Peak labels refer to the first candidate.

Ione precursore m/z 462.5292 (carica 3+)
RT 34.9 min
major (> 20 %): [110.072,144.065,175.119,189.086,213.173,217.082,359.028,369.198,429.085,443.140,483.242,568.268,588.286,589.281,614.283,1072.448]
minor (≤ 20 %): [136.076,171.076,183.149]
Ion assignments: 189.086 a2, 483.242 y4, 614.283 y5, 443.140 int. PDDD, 175.119 y1, 217.082 b2, 110.072 imm(H), 1072.448 y9, 369.198 y3
Suggested sequence: DTPDDDIMNHGR
P(correct): 99%
Error: -1.4 ppm
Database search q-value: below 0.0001
Measured neutral mass: 1384.566 Da

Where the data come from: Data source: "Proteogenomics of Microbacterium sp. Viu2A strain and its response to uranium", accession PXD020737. Sample: Microbacterium sp. The sample: strain: Viu2A. Peptides were produced with trypsin as the protease. Acquired on Q Exactive HF.